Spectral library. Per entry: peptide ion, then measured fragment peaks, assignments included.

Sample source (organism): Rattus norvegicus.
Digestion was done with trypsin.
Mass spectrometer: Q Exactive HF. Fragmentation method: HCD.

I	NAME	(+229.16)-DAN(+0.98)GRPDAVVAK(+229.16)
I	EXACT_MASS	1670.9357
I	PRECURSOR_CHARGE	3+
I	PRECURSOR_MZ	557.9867
#peak_mz,intensity,assignment
101.071,12,
110.072,100,
120.081,23,
136.076,14,
175.119,25,
230.170,72,tag ion
248.181,27,
287.181,31,
344.214,55,
345.207,13,
372.695,14,b_5++
373.222,22,
376.276,46,y_1
380.695,30,
433.299,47,
447.312,21,y_2
478.736,41,b_7++
511.255,13,
516.338,16,
531.262,35,b_3
543.313,14,
546.383,16,y_3
548.325,16,
571.349,42,y_9++
573.355,74,
617.362,16,
623.326,27,
664.381,13,y_11++
667.368,22,
687.446,13,
701.412,13,
716.490,27,y_5
727.360,12,b_5-NH3
757.418,15,
757.912,29,
760.384,17,
803.474,15,
825.481,16,
983.460,16,
984.466,27,
Estimated confidence: 99%

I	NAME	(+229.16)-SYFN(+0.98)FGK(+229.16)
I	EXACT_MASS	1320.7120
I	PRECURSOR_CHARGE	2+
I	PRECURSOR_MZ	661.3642
#peak_mz,intensity,assignment
100.113,8,
102.055,5,
110.072,7,
120.081,18,Imm-F
175.120,10,
216.787,8,
230.171,50,tag ion
248.181,5,
315.259,5,
317.203,6,b_1
342.697,4,
343.256,8,
376.276,21,y_1
377.242,5,
414.290,4,
433.299,9,y_2
447.313,7,
459.278,14,
480.266,5,b_2
534.344,5,
545.328,5,
562.250,100,
580.367,24,y_3
631.378,5,
633.319,9,
647.429,5,
674.375,7,
684.390,6,
695.393,6,y_4
742.363,18,b_4
789.399,6,
868.355,4,
869.349,5,
918.440,5,
978.556,6,
981.426,4,
983.439,4,
1163.670,12,
1164.656,16,
1167.634,9,
Estimated confidence: 99%

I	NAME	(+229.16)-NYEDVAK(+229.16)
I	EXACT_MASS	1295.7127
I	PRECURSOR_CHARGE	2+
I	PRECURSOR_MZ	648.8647
#peak_mz,intensity,assignment
110.072,9,
175.119,17,
176.160,3,
216.907,3,
216.927,4,
216.948,3,
230.171,32,tag ion
248.181,7,
255.145,5,
272.172,100,
344.214,12,b_1
376.276,15,y_1
447.320,7,y_2
463.309,25,
475.258,5,
507.280,3,b_2
517.283,13,
546.382,11,y_3
556.321,3,
562.251,2,
606.291,7,
616.361,4,
616.837,4,
620.332,6,
631.358,3,
636.324,4,b_3
639.863,7,parent-H2O++
640.354,10,parent-NH3++
661.408,5,y_4
677.326,5,
748.376,5,
751.345,14,b_4
790.454,3,y_5
850.424,3,b_5
921.453,4,b_6
953.506,4,y_6
1024.413,34,
1067.559,5,
1138.601,9,
1139.600,19,
Estimated confidence: 99%